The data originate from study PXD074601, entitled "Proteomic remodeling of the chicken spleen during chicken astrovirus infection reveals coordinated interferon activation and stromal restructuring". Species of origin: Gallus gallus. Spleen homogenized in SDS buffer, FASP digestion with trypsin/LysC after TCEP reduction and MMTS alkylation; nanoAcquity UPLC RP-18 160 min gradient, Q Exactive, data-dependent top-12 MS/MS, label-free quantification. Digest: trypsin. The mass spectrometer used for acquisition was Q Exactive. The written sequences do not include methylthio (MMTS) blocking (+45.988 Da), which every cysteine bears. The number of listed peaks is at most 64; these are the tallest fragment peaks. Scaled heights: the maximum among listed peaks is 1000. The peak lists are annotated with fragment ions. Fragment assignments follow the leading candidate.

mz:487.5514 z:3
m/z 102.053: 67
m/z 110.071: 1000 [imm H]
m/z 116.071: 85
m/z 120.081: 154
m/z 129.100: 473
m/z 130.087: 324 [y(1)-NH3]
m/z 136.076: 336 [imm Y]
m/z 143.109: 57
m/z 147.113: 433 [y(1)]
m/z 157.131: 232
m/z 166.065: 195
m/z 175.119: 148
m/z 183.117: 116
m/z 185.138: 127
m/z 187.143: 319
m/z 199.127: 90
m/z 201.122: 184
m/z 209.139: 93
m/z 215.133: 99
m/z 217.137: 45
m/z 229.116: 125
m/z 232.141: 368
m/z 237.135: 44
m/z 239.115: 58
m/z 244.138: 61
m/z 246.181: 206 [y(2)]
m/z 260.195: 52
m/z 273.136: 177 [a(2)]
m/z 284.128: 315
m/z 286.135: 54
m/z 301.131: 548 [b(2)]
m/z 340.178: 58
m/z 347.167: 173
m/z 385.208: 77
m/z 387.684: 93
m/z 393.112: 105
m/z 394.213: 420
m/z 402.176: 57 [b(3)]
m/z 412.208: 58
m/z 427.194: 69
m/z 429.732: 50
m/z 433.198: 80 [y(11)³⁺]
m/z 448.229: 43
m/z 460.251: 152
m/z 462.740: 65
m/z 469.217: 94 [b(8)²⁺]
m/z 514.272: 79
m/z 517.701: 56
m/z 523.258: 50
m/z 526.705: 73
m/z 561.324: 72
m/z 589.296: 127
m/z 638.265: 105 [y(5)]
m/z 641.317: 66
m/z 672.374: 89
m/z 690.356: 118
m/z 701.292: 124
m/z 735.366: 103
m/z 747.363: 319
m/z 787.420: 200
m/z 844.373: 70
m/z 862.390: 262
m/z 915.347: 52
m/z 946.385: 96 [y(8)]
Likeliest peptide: YHTINGHNCEVK
Confidence in the match: almost certain, 99%
PTMs: only the fixed ones | Calculated mass: 1459.6337 Da | Error: -0.9 ppm | Share of listed intensity explained: 34% | Species: Gallus gallus | Neutral mass: 1459.632 Da